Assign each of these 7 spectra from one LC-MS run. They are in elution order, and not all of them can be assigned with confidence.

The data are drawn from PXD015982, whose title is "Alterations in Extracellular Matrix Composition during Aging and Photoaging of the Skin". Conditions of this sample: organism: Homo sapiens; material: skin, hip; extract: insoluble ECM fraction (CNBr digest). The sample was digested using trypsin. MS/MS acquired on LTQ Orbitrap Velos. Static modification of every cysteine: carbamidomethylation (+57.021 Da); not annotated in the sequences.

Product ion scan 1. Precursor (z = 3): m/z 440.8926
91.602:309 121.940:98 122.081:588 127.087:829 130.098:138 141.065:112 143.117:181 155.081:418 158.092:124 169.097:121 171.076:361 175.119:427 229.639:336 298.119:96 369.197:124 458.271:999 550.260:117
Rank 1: GPP[Oxidation]GPAGANGAP[Oxidation]GLR, 35%
Fragment matches:
mz,ion
458.271,y4
127.087,a2
175.119,y1
155.081,b2
171.076,P[Oxidation]G internal
229.639,y4^2+
158.092,y1-NH3
169.097,PA internal
550.260,b7

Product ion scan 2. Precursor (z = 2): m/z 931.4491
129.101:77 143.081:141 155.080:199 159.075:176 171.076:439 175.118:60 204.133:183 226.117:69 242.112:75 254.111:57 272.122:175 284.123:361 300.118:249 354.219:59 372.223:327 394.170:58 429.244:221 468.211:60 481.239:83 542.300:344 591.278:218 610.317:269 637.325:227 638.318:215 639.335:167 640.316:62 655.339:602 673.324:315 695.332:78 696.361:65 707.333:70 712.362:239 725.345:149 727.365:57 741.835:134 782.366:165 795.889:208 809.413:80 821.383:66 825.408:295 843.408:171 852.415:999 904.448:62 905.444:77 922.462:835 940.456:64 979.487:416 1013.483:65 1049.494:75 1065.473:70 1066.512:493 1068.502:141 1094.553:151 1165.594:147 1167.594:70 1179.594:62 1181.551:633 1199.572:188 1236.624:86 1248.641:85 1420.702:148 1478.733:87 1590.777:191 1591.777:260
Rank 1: TGP[Oxidation]P[Oxidation]GPSGISGPP[Oxidation]GP[Oxidation]P[Oxidation]GPAGK, 70%
Fragment matches:
mz,ion
852.415,y19^2+
922.462,y10
655.339,y7
1066.512,y12
171.076,GP[Oxidation] internal
979.487,y11
284.123,GP[Oxidation]P[Oxidation] internal
372.223,y4
825.408,y9
1591.777,y18 M+1
712.362,y8
429.244,y5
638.318,y7-NH3
795.889,y18^2+
155.080,GP internal
1590.777,y18
204.133,y2
159.075,b2
272.122,b3
843.408,y19-H2O^2+
1420.702,y16
143.081,GP[Oxidation]-CO internal
1236.624,y14
695.332,y8-NH3
129.101,y1-H2O
905.444,y10-NH3
1049.494,y12-NH3
242.112,GPS internal
226.117,GPA internal
1179.594,y13
468.211,P[Oxidation]P[Oxidation]GPS internal
254.111,b3-H2O

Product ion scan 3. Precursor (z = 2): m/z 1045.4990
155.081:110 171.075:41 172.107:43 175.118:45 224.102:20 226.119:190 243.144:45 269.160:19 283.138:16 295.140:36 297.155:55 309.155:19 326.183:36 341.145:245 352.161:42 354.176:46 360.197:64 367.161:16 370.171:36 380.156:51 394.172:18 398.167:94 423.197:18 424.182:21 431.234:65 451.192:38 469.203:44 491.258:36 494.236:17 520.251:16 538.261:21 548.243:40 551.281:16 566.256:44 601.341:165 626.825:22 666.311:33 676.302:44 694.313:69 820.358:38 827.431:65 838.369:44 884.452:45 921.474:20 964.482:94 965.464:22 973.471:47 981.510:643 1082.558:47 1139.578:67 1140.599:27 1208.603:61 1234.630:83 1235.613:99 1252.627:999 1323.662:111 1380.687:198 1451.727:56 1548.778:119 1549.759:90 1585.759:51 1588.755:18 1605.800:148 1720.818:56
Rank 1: GSPGADGPAGAPGTPGPQ[Deamidated]GISGQR, 70%
Fragment matches:
mz,ion
1252.627,y13
341.145,PGAD internal
1380.687,y15
226.119,PGA internal
1605.800,y18
1548.778,y17
1323.662,y14
155.081,PG internal
1235.613,y13-NH3
398.167,PGADG internal
1234.630,y13-H2O
360.197,y3
1720.818,y19
1451.727,y16
297.155,PAGA internal
973.471,y22^2+
175.118,y1
838.369,b11
352.161,b5-H2O
820.358,b11-H2O
370.171,b5
626.825,y13^2+
224.102,b3-H2O
1588.755,y18-NH3
283.138,GPAG internal
551.281,PGPQ[Deamidated]GI internal

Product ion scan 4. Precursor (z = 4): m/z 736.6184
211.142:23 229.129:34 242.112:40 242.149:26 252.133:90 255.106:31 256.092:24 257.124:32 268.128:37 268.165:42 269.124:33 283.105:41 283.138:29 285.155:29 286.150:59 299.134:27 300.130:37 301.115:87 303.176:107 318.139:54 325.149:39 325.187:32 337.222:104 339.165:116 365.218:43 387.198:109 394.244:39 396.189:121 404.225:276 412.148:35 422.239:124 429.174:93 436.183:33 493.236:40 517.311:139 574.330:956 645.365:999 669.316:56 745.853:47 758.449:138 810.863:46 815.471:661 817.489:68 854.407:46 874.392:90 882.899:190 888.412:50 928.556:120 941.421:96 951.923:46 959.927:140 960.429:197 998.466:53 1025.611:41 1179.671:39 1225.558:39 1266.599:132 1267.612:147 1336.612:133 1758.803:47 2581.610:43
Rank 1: GDAGQP[Oxidation]GEKGSP[Oxidation]GAQGPP[Oxidation]GAPGPLGIAGITGAR, 10%; GDAGQP[Oxidation]GEKGSPGAQGPP[Oxidation]GAP[Oxidation]GPLGIAGITGAR, 10%; GDAGQPGEKGSP[Oxidation]GAQGPP[Oxidation]GAP[Oxidation]GPLGIAGITGAR, 10%
Fragment matches, taking the likeliest candidate:
mz,ion
645.365,y7
574.330,y6
815.471,y9
404.225,y4
960.429,b22^2+ M+1
882.899,b20^2+
959.927,b22^2+
517.311,y5
758.449,y8
422.239,PGPLG internal
396.189,QGPP[Oxidation] internal
928.556,y10
339.165,PP[Oxidation]GA internal
387.198,y4-NH3
303.176,y3
429.174,b5
874.392,b20-NH3^2+
252.133,PGP internal
301.115,b4
286.150,y3-NH3
365.218,PGPL internal
268.165,GPL internal
1025.611,y11
283.105,b4-H2O
242.112,QP[Oxidation] internal
493.236,PP[Oxidation]GAPG internal
325.149,GPP[Oxidation]G internal
1179.671,y13
268.128,GPP[Oxidation] internal
412.148,b5-NH3
229.129,y2-NH3
257.124,AGQ internal
325.187,GPLG internal
283.138,QGP internal
299.134,GQP[Oxidation] internal
242.149,GIA internal
211.142,PL internal

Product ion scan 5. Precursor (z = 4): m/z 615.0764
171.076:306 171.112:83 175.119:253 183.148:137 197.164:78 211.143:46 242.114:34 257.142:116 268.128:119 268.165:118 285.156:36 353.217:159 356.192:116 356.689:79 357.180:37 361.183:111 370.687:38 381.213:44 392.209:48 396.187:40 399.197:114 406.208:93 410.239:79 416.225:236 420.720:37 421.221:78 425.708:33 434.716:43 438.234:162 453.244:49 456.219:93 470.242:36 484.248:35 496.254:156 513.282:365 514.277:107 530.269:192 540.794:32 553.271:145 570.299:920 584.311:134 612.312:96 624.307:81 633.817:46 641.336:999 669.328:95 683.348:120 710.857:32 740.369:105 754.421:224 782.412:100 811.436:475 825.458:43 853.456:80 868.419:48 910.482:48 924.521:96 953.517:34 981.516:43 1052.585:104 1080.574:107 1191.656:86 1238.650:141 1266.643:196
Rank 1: GERGLP[Oxidation]GVAGAVGEP[Oxidation]GPLGIAGPP[Oxidation]GAR, 60%; GERGLP[Oxidation]GVAGAVGEPGP[Oxidation]LGIAGPP[Oxidation]GAR, 10%
Fragment matches, taking the likeliest candidate:
mz,ion
641.336,y7
570.299,y6
811.436,y9
513.282,b5
171.076,P[Oxidation]G internal
175.119,y1
416.225,y4
754.421,y8
1266.643,b14
438.234,P[Oxidation]GPLG internal
496.254,b5-NH3
553.271,y6-NH3
1238.650,a14
183.148,PL-CO internal
683.348,b7
268.128,P[Oxidation]GP internal
268.165,GPL internal
257.142,b5^2+
399.197,y4-NH3
1080.574,b12
1052.585,a12
782.412,b8
924.521,y10
1191.656,y13
171.112,GL internal
624.307,y7-NH3
853.456,b9
910.482,b10
633.817,b14^2+
211.143,PL internal
381.213,P[Oxidation]GPL internal
825.458,a9
981.516,b11
285.156,GVAG internal
953.517,a11
242.114,P[Oxidation]GA internal
540.794,b12^2+

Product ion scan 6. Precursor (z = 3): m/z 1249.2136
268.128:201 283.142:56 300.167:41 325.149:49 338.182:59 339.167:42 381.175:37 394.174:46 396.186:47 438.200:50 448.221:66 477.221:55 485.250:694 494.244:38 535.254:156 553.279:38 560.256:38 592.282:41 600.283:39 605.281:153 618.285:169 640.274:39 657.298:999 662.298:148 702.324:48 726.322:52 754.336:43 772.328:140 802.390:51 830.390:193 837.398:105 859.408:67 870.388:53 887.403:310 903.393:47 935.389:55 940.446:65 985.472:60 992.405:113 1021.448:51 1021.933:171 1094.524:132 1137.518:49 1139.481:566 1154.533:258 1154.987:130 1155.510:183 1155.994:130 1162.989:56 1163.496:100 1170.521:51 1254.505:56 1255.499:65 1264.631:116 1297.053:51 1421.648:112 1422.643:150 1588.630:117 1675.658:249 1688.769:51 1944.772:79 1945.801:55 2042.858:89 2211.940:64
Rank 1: GPQGHQGPAGPP[Oxidation]GP[Oxidation]PGP[Oxidation]P[Oxidation]GPP[Oxidation]GVSGGGYDFGYDGDFYR, 30%; GPQGHQGPAGP[Oxidation]PGPP[Oxidation]GP[Oxidation]P[Oxidation]GPP[Oxidation]GVSGGGYDFGYDGDFYR, 30%; GPQGHQGPAGP[Oxidation]P[Oxidation]GPPGP[Oxidation]P[Oxidation]GPP[Oxidation]GVSGGGYDFGYDGDFYR, 5%
Fragment matches, taking the likeliest candidate:
mz,ion
657.298,y5
485.250,y3
1139.481,y9
887.403,b10
1154.533,b13
1675.658,y15
268.128,GPP[Oxidation] internal
830.390,b9
535.254,PP[Oxidation]GP[Oxidation]PG internal
605.281,b6
1422.643,b16 M+1
662.298,b7
772.328,y6
1588.630,y14
992.405,y8
1421.648,b16
1163.496,y22^2+ M+1
1944.772,y18
1255.499,y10 M+1
2211.940,y21
338.182,y2
1254.505,y10
283.142,b3
1162.989,y22^2+
935.389,y7
477.221,b5
870.388,b10-NH3
802.390,a9
1021.448,y19^2+
438.200,P[Oxidation]GP[Oxidation]PG internal
325.149,GPP[Oxidation]G internal
1137.518,b13-NH3
702.324,b16-H2O^2+
339.167,AGPP[Oxidation] internal
640.274,y5-NH3
600.283,y4
381.175,PP[Oxidation]GP[Oxidation] internal

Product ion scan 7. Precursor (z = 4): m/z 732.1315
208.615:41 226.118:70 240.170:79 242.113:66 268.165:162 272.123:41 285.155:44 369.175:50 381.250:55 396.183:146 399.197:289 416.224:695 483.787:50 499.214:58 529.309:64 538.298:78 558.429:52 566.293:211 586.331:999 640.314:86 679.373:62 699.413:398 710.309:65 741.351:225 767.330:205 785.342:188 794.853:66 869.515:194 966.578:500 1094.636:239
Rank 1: GPSGEAGTAGPP[Oxidation]GTP[Oxidation]GPQGLLGAPGILGLPGSR, 30%
Fragment matches:
mz,ion
586.331,y6
416.224,y4
966.578,y10
699.413,y7
399.197,y4-NH3
1094.636,y12
566.293,P[Oxidation]GPQGL internal
767.330,b10-H2O
869.515,y9
785.342,b10
268.165,PGI internal
226.118,PQ internal
242.113,b3
710.309,b9-H2O
529.309,y5
499.214,b6
381.250,PGIL internal
369.175,PP[Oxidation]GT internal
483.787,y10^2+
285.155,y6-NH3^2+
272.123,P[Oxidation]GT internal
208.615,y4^2+